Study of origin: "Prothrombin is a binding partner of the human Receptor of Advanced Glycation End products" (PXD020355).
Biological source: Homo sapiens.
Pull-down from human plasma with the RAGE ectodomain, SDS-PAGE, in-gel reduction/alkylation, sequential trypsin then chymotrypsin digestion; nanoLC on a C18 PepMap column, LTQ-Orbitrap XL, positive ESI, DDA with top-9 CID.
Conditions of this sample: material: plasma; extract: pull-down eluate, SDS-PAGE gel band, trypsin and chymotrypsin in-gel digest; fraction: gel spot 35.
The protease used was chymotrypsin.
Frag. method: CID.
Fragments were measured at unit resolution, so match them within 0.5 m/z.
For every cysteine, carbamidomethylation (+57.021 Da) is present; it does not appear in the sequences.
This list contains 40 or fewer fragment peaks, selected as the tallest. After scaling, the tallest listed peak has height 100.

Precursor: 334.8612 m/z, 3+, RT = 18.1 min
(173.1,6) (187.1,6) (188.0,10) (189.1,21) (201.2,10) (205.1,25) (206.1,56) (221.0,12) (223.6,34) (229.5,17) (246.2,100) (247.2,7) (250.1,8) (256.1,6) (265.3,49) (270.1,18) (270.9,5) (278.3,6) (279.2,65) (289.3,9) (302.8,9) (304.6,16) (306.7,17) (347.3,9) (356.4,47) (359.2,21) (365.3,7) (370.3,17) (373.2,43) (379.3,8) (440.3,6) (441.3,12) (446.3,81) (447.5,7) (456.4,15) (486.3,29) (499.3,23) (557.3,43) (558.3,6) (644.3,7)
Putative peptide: TRDLASIAR (secure)
PTMs: none
Monoisotopic mass: 1001.5618 Da
Precursor mass error: -0.0 ppm
Bond coverage: 5 of 8
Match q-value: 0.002
Taxon: Homo sapiens
Neutral mass: 1001.562 Da
Cleavage: one end was not made by the enzyme
Residues the ladder does not order: T1-D3, A8-R9
Marked peaks:
m/z 187.1: b3++
m/z 223.6: y4++
m/z 246.2: y2+
m/z 250.1: y5-H2O++
m/z 279.2: b5++
m/z 359.2: y3+
m/z 370.3: b7-H2O++
m/z 373.2: b3+ or y7++
m/z 379.3: b7++
m/z 446.3: y4+
m/z 447.5: y4+ iso1
m/z 486.3: b4+
m/z 499.3: y5-H2O+
m/z 557.3: b5+
m/z 558.3: b5+ iso1
m/z 644.3: b6+